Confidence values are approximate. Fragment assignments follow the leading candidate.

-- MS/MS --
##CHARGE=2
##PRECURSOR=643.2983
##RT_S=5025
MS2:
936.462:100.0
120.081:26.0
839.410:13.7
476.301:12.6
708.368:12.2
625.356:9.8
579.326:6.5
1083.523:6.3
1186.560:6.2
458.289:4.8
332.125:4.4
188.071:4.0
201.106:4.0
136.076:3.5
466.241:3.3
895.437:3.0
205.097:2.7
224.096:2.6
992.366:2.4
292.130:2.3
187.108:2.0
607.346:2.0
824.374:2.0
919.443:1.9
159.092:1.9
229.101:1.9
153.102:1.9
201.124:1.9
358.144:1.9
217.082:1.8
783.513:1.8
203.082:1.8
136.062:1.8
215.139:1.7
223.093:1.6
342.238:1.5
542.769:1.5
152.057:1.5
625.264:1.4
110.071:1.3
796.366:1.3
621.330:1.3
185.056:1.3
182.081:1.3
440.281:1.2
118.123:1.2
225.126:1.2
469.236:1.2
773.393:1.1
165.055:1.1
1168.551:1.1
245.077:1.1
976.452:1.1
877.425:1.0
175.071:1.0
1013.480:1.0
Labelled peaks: y1 (182.081), y3 (466.241), y4 (579.326), y5 (708.368), y6 (839.410), y7 (936.462), y8 (1083.523), b8 (976.452), y2-18 (292.130), y7-17 (919.443), b2-18 (185.056), b3-18 (332.125), a2 (175.071), internal-PM-28 (201.106), internal-PM (229.101), internal-PME (358.144), imm. F (120.081), imm. Y (136.076)
What it could be: {"DSFPMEIRQY": "near certain"}
Modifications: none | Calculated mass: 1284.5809 Da | Precursor error: +0.9 ppm | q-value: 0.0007 | Precursor neutral mass: 1284.582 Da | Residues the ladder does not order: D1-S2

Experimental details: The origin of the sample is Homo sapiens. Experimental condition: material: primary tumor tissue (large intestine); clinical group: colorectal adenocarcinoma; extract: HLA class I peptides (W6/32 immunoprecipitation). No protease was added before measurement. The experiment used Orbitrap Ascend as its mass spectrometer.